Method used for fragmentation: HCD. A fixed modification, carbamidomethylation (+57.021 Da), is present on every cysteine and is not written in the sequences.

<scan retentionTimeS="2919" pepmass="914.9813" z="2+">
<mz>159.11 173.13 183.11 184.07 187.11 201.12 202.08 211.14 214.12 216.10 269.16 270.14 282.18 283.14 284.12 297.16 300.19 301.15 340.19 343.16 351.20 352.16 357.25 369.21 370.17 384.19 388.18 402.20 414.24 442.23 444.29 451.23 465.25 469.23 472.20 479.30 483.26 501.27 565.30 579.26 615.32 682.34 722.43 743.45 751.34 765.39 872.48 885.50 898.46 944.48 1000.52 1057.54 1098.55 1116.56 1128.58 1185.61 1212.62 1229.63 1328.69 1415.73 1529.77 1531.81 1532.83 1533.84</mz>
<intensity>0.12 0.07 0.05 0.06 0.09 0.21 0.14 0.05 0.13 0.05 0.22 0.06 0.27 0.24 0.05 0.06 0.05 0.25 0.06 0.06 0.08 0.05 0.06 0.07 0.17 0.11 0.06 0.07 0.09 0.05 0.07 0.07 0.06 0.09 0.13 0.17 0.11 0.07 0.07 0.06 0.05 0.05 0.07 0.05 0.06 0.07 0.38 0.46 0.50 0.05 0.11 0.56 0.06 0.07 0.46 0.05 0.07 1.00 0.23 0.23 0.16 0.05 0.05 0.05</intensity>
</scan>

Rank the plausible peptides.
LSVNSVTAGDYSRPLHI [99%]

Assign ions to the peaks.
159.11 internal SV-CO
173.13 a2
183.11 b2-H2O
184.07 internal NS-H2O
187.11 internal SV
201.12 b2
202.08 internal NS
211.14 internal PL
214.12 internal VN
269.16 y2
282.18 b3-H2O
283.14 internal SVN-H2O
300.19 b3
301.15 internal SVN
388.18 internal SVNS
402.20 internal NSVT
414.24 b4
479.30 y4
483.26 b5-H2O
501.27 b5
615.32 y11++
722.43 y6
765.39 y14++
885.50 y7
944.48 b10
1000.52 y8
1057.54 y9
1128.58 y10
1229.63 y11
1328.69 y12
1415.73 y13
1529.77 y14

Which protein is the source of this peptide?
Translin (TSN, Q15631), residues 154 to 170.